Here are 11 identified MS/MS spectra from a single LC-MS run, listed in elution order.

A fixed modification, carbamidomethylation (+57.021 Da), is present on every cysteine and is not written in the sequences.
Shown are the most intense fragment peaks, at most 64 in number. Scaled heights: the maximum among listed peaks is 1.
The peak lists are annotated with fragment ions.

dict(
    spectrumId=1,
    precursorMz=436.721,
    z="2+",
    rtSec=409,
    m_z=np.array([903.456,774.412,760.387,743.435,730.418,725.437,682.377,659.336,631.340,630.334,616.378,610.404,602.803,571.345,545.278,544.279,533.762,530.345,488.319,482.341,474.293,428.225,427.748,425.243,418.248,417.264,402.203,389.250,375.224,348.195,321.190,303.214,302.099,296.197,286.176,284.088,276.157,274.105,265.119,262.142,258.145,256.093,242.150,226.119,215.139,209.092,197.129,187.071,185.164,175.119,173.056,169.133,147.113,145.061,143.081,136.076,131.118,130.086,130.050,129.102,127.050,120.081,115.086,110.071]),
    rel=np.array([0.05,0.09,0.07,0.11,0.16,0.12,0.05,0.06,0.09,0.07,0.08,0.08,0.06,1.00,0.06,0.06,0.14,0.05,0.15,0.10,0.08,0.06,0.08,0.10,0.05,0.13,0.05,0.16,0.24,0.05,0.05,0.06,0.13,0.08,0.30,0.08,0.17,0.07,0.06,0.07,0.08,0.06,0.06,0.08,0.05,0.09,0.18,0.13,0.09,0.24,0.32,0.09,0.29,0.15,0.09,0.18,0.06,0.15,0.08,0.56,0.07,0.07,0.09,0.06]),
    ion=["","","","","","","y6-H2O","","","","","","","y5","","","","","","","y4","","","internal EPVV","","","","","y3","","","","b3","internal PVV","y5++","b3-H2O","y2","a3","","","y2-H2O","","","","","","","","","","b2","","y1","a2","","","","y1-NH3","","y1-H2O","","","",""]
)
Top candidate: DGEPVVEK
ID confidence: firm
Next best: none found
Molecular formula: C37H61N9O15
Cleavages seen: 6 of 7
Measured neutral mass: 871.427 Da
Probably mixed in: AANQVLTR (2+, m/z 436.75): b2 143.081, y1 175.119, y3 389.250, y4 488.319, y5 616.378, y6 730.418

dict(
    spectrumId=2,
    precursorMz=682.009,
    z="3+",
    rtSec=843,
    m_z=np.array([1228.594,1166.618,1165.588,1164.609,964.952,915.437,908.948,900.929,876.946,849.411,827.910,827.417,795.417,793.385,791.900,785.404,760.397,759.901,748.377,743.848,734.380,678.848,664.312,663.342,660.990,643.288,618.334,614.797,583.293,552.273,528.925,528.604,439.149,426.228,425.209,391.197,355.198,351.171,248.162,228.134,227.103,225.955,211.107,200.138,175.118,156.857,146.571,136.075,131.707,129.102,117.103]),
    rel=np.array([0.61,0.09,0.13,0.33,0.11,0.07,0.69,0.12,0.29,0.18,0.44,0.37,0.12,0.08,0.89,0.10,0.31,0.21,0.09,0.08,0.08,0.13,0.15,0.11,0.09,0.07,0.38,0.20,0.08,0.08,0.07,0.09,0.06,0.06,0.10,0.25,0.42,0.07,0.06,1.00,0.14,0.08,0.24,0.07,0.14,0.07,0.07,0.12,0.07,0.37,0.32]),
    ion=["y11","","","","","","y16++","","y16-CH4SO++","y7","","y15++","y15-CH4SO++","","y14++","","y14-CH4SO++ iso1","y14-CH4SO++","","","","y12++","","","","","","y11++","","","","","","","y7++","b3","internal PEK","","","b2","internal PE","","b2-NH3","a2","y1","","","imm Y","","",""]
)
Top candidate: VQYAPEKPGPQPM[+15.9949]VETTR
ID confidence: good
Next best: none found
Molecular formula: C89H142N24O29S
Cleavages seen: 7 of 17
Measured neutral mass: 2043.005 Da

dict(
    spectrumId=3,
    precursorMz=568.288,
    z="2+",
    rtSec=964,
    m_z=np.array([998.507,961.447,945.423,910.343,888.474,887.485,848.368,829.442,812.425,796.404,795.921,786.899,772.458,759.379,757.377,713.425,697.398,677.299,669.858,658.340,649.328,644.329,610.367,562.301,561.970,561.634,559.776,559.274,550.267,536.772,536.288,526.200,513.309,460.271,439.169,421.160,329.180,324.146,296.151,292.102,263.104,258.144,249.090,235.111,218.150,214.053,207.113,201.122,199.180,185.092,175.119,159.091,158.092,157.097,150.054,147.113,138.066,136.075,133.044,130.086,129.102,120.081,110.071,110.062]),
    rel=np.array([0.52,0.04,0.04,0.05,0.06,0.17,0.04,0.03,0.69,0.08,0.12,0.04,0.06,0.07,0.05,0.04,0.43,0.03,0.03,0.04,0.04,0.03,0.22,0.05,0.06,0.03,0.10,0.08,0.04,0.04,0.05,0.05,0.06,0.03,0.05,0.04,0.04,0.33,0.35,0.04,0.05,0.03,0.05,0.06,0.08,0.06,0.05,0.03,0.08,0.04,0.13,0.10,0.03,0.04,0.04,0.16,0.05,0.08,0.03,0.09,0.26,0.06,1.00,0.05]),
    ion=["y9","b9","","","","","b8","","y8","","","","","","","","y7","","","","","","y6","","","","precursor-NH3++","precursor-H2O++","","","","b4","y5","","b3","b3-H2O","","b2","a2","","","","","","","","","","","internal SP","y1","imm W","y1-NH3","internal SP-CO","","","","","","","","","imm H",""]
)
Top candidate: HWDSPPAGLR
ID confidence: firm
Next best: none found
Molecular formula: C51H74N16O14
Cleavages seen: 7 of 9
Taxon: Scophthalmus maximus
Measured neutral mass: 1134.561 Da

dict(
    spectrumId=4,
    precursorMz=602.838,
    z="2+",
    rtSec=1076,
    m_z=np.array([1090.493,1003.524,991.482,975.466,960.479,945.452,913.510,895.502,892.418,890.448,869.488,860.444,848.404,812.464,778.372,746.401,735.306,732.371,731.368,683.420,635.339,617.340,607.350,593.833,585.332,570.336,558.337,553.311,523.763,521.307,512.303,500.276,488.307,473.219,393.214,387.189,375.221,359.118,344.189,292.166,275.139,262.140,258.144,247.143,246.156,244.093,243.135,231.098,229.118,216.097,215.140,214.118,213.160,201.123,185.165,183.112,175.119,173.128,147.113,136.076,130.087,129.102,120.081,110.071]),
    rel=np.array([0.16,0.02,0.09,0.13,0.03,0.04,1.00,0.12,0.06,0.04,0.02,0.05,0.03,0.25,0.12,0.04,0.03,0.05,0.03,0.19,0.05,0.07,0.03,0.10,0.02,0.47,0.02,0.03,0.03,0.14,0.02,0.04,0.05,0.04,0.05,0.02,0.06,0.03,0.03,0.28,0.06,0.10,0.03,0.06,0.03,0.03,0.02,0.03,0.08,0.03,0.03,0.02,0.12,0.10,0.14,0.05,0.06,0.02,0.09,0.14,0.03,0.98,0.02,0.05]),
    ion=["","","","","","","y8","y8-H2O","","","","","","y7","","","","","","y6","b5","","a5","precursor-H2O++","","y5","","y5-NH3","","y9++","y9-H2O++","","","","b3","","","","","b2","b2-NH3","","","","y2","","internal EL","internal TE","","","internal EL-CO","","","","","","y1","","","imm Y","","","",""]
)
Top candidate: YKTELPINAR
ID confidence: firm
Next best: none found
Molecular formula: C54H89N15O16
Cleavages seen: 7 of 9
Measured neutral mass: 1203.661 Da
Probably mixed in: LDDNEELIDK (2+, m/z 602.29): y1 147.113, b2 229.118, y2 262.140, y3 375.221, y4 488.307, y8 975.466, y9 1090.493

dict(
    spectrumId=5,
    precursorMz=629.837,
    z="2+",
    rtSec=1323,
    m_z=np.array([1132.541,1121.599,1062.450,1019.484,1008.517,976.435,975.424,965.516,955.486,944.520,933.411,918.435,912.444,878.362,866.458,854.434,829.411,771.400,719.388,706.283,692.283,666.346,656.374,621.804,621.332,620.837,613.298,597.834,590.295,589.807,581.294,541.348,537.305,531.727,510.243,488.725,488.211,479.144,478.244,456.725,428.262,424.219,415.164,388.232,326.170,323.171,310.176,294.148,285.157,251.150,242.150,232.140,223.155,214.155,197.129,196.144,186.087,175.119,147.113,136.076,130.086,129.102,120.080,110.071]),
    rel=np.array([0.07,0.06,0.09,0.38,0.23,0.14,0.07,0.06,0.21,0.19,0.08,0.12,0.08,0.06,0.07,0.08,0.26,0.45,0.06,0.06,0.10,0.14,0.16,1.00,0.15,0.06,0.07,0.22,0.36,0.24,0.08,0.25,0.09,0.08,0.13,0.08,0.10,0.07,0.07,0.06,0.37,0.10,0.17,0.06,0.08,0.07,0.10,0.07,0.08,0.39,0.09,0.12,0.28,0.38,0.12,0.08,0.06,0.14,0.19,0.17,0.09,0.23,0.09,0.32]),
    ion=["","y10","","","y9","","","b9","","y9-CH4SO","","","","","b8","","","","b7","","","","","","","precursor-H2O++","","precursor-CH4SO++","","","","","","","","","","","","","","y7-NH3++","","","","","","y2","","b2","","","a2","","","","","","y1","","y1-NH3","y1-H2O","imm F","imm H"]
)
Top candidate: HLSGPVQFVM[+15.9949]K
ID confidence: firm
Next best: none found
Molecular formula: C57H91N15O15S
Cleavages seen: 6 of 10
Measured neutral mass: 1257.659 Da
Probably mixed in: QGVM[+15.9949]YEINYK (2+, m/z 630.80): b2 186.087, b3 285.157, y2 310.176, y4 537.305, y5 666.346, y6 829.411, y9 1132.541

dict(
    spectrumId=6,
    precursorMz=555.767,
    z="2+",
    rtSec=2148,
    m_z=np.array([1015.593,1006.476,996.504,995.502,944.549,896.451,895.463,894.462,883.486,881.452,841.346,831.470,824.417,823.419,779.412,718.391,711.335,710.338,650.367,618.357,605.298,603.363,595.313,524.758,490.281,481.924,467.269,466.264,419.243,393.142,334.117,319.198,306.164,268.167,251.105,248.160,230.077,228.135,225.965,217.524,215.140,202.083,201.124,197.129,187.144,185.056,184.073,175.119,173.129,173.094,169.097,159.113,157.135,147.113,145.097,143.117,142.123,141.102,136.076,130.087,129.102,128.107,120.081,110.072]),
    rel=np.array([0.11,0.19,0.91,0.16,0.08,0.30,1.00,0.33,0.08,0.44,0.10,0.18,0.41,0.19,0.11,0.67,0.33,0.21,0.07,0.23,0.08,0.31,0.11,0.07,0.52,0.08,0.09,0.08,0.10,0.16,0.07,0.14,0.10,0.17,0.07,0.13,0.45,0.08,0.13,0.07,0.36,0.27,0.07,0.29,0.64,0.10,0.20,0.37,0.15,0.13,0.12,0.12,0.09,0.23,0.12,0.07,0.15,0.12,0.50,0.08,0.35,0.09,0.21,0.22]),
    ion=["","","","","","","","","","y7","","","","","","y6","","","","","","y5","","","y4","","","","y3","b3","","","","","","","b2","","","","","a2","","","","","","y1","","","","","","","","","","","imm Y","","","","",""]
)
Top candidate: NDYDIALMR
ID confidence: firm
Next best: none found
Molecular formula: C47H75N13O16S
Cleavages seen: 6 of 8
Measured neutral mass: 1109.519 Da
Probably mixed in: ITALDEFATK (2+, m/z 554.80): y1 147.113, b2 215.140, y2 248.160, y3 319.198, y4 466.264, y5 595.313, y6 710.338, y7 823.419, y9 995.502

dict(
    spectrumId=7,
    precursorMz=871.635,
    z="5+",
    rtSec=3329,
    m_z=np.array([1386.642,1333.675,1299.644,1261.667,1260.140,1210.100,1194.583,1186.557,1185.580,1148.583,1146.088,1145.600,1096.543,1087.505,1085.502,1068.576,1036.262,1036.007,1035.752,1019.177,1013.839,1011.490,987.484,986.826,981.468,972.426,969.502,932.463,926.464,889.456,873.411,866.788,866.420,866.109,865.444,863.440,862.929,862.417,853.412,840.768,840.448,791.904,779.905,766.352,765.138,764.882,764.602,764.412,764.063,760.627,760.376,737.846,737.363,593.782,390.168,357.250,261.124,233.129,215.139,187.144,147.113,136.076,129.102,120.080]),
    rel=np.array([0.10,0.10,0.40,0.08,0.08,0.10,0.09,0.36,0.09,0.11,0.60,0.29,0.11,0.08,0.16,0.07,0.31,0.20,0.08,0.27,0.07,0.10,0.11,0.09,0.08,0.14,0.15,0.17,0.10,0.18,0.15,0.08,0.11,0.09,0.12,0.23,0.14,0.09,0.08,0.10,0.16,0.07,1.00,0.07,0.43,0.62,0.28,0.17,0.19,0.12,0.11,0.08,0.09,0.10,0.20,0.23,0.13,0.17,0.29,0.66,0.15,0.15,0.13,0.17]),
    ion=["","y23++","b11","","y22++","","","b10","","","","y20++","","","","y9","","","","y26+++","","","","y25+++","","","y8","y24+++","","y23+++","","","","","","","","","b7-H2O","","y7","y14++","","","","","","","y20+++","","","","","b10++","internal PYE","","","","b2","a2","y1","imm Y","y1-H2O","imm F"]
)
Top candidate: TIVCYHPTVDIPYEFTQPIERPDPTTNTVETHDQVLK
ID confidence: good
Next best: none found
Molecular formula: C194H297N49O63S
Cleavages seen: 13 of 36
Measured neutral mass: 4353.139 Da

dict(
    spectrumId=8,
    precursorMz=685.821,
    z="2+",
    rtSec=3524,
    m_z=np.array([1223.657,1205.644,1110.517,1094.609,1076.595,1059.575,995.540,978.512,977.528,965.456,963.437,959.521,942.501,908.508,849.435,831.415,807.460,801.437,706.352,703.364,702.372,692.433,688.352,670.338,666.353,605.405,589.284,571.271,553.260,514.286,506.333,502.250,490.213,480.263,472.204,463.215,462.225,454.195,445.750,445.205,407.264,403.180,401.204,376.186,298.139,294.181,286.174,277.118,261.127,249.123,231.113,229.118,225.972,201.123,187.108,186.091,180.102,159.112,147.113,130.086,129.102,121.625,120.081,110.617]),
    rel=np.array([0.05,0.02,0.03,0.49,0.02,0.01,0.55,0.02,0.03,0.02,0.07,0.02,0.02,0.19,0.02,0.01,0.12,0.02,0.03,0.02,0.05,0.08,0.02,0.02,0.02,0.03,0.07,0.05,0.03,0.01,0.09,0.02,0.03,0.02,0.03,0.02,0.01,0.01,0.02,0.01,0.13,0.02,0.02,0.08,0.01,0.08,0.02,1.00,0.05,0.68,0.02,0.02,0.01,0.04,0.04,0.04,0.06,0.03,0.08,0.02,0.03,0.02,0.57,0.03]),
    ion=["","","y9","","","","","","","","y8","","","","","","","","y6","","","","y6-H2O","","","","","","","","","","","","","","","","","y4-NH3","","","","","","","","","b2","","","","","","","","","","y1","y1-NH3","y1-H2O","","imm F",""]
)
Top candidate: LM[+15.9949]FPCPFSPMK
ID confidence: good
Next best: none found
Molecular formula: C63H95N13O15S3
Cleavages seen: 4 of 10
Taxon: Scophthalmus maximus
Measured neutral mass: 1369.627 Da
Probably mixed in: FEVSTDSVVLFK (2+, m/z 685.86): b2 277.118, y2 294.181, b3 376.186, y3 407.264, b4 463.215, y4 506.333, y5 605.405, y6 692.433, y7 807.460, y8 908.508, y9 995.540, y10 1094.609, y11 1223.657

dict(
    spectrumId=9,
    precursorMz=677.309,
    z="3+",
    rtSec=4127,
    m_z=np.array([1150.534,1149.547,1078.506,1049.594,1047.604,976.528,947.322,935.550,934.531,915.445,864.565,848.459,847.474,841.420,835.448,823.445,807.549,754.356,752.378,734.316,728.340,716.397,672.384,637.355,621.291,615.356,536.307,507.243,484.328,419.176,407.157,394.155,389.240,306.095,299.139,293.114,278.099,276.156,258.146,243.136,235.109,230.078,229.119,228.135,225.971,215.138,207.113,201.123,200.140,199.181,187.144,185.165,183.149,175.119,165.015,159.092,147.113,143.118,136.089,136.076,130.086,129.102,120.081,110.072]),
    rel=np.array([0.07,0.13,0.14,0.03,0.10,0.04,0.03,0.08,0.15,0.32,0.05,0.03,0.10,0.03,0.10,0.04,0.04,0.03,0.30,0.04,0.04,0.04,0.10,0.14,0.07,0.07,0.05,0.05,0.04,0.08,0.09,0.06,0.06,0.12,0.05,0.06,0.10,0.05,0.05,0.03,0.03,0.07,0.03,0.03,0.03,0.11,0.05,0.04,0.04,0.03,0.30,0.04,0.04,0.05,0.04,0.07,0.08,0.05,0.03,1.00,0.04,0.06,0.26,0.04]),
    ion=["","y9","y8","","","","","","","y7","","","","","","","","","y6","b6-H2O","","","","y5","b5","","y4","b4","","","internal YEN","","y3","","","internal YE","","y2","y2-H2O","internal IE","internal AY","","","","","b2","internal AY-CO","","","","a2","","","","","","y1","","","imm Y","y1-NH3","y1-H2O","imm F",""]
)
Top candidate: TIYENMEAYYDTFIEK
ID confidence: firm
Next best: none found
Molecular formula: C93H132N18O31S
Cleavages seen: 12 of 15
Taxon: Scophthalmus maximus
Measured neutral mass: 2028.905 Da

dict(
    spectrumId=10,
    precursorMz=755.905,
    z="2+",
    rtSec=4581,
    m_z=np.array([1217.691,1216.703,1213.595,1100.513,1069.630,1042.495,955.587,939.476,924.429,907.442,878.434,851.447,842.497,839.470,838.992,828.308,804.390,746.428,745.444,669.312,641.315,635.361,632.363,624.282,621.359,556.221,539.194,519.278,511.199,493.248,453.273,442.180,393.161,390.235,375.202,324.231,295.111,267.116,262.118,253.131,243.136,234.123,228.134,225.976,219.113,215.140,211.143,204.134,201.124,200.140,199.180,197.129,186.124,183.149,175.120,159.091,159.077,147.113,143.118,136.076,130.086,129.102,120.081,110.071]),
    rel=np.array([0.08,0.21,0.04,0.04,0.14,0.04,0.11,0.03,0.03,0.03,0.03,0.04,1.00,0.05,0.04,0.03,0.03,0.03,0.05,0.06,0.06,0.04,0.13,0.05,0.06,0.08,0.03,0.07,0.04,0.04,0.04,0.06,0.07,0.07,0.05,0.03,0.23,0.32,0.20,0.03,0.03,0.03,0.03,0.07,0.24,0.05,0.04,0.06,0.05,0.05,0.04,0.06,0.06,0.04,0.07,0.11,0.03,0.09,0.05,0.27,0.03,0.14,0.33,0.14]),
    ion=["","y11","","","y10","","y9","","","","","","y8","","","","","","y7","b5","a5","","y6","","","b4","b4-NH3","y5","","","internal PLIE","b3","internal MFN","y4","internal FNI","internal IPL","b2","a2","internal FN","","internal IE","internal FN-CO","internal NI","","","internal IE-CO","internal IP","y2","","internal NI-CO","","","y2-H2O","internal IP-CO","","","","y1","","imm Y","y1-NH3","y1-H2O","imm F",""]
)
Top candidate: YMFNIPLIESVGK
ID confidence: firm
Next best: none found
Molecular formula: C71H111N15O19S
Cleavages seen: 10 of 12
Measured neutral mass: 1509.795 Da

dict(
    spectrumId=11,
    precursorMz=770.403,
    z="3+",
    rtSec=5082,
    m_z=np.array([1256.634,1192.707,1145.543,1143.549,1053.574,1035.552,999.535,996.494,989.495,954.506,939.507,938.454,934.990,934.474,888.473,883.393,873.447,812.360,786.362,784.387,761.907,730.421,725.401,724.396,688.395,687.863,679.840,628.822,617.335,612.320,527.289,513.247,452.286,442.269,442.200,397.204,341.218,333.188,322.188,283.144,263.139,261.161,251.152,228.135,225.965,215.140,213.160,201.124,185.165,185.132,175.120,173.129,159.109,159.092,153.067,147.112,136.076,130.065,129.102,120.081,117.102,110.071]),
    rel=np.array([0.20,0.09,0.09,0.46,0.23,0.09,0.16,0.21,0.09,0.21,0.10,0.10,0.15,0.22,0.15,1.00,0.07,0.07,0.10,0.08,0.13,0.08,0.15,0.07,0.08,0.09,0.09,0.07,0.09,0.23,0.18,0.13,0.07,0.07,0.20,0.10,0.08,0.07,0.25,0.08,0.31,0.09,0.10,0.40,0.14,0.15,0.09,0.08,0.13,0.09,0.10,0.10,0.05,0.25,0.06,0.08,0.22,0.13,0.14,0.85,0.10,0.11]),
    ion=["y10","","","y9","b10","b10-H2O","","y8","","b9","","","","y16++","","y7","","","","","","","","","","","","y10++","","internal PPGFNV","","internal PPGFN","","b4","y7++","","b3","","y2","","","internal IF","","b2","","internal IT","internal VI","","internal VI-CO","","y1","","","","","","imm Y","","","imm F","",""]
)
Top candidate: VQITPPGFNVIFLPYADDFR
ID confidence: firm
Next best: none found
Molecular formula: C111H161N25O29
Cleavages seen: 10 of 19
Measured neutral mass: 2308.187 Da

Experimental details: Sample species: Scophthalmus maximus. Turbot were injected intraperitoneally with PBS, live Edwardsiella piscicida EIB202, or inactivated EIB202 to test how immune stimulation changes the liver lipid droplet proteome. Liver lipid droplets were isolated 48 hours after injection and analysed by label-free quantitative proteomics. The sample: material: liver lipid droplets; time: 48 hours post-injection; treatment: PBS injection (control). The proteins underwent trypsin digestion. Measured on Q Exactive HF (HCD).